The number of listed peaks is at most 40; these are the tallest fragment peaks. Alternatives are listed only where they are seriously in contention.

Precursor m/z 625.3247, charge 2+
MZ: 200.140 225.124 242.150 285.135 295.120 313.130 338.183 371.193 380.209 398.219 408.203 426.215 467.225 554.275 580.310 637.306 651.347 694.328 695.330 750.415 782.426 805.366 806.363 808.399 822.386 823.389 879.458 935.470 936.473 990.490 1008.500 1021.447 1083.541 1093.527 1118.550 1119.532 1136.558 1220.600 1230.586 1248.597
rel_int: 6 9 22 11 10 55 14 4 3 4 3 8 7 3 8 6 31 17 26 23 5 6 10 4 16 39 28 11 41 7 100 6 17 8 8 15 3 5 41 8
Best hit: LQEEVAIEYR
Estimated probability: 99%
PTMs: none; Molecular formula: C55H88N14O19; Error: -0.1 ppm; Matched intensity: 43%; Bonds covered: 8 of 9; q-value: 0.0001; Precursor neutral mass: 1248.635 Da
Peak identities: y8 1008.500; y5 651.347; y7 879.458; y6 750.415; b2 242.150; y9-NH3 1119.532; y2 338.183; b2-NH3 225.124; y9-H2O 1118.550; y4 580.310; y3 467.225; y8-H2O 990.490; b3 371.193; y9 1136.558

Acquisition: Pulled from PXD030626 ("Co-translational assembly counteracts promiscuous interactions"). The sample was sourced from Saccharomyces cerevisiae. The study asks whether structural motifs in yeast nucleoporins drive co-translational assembly of nuclear pore subcomplexes. Quantitative mass spectrometry of StrepII-tagged Nsp1 pull-downs compared complex composition between Nup57 wild-type and Nup57 mutant strains (alpha-beta domain deletion and CCS1 chimeras with Nup82). The enzyme used for digestion was trypsin. Which instrument? Orbitrap Fusion Lumos. The peak lists were processed by MaxQuant, which moves fragments of known charge to their 1+ m/z.